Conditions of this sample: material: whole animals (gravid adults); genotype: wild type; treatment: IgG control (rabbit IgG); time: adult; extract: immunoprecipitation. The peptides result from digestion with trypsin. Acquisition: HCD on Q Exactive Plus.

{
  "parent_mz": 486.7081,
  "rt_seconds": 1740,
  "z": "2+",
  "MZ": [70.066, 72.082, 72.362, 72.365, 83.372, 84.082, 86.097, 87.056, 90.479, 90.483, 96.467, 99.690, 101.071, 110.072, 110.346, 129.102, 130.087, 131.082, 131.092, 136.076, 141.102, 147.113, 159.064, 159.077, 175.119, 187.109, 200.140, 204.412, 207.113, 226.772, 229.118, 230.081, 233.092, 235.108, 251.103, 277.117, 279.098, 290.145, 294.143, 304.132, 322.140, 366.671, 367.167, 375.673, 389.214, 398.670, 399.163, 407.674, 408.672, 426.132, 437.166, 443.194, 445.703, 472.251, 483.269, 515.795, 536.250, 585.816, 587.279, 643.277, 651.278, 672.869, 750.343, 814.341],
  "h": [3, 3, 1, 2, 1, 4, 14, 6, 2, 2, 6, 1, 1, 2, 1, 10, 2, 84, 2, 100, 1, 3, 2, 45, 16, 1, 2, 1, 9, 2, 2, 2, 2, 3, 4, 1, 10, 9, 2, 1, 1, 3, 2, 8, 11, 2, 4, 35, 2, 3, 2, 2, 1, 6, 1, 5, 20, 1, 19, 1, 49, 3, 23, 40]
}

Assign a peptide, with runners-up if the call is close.
SAYDM(+15.99)VDR, 99%

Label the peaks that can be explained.
72.082 (Imm-V); 131.082 (a2); 136.076 (Imm-Y); 159.077 (b2); 175.119 (y1); 207.113 (AY-CO internal); 235.108 (AY internal); 251.103 (YD-CO internal); 279.098 (YD internal); 290.145 (y2); 294.143 (a3); 304.132 (b3-H2O); 322.140 (b3); 375.673 (y6-CH4SO++); 389.214 (y3); 398.670 (y6-H2O++); 399.163 (y6-NH3++); 407.674 (y6++); 426.132 (YDM(+15.99) internal); 437.166 (b4); 443.194 (y7++); 472.251 (y4-CH4SO); 536.250 (y4); 587.279 (y5-CH4SO); 651.278 (y5); 750.343 (y6-CH4SO); 814.341 (y6)